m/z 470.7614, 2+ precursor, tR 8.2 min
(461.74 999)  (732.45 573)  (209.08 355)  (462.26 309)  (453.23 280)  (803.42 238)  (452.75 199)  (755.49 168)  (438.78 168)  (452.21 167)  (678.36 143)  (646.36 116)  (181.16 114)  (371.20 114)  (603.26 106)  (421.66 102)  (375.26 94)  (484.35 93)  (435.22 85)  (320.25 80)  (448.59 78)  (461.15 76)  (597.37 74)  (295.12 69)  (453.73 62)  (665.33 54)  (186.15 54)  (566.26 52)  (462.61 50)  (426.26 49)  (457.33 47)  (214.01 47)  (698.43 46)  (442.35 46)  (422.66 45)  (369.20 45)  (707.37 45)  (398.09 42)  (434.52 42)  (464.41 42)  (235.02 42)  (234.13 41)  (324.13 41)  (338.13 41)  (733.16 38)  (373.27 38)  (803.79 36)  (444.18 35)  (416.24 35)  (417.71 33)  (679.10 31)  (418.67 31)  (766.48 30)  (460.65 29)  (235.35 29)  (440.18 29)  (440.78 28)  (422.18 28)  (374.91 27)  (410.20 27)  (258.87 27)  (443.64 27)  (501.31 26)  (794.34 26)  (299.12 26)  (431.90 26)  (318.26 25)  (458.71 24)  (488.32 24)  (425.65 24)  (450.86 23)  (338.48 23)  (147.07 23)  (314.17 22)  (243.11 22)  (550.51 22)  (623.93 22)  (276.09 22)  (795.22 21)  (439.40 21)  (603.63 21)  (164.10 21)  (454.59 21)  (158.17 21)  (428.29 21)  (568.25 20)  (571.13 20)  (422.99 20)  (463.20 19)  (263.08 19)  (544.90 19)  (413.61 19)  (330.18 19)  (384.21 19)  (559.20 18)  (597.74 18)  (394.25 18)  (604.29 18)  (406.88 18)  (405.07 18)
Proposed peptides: {"ANGTLIHSK": "99%"}
Modifications: none
Formula: C40H69N13O13
Monoisotopic mass: 939.5138 Da
Explained intensity: 26%
Bond coverage: 8 of 8
Protein: Selenoprotein W (AB1Y20_003622, A0AB34J7H4)
Position in protein: 61-69
Explained peaks:
  461.74 prec-H2O 2+
  755.49 y7
  371.20 y3
  484.35 y4
  435.22 y8 2+
  597.37 y5
  186.15 b2
  457.33 b5
  698.43 y6
  707.37 b7
  234.13 y2
  794.34 b8
  147.07 y1
  243.11 b3
  158.17 a2

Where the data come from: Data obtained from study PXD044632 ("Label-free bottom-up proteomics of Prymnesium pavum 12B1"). Sample origin: Prymnesium parvum. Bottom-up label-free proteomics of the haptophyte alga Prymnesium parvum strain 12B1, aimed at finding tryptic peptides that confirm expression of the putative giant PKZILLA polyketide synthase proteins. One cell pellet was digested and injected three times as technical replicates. Conditions of this sample: strain: 12B1; material: lyophilized cell pellet; extract: tryptic peptides (urea/SDS lysate). enzyme=trypsin. Spectra were acquired by CID fragmentation; the instrument was Orbitrap Fusion. Fragment masses are of low resolution, good to about 0.5 m/z.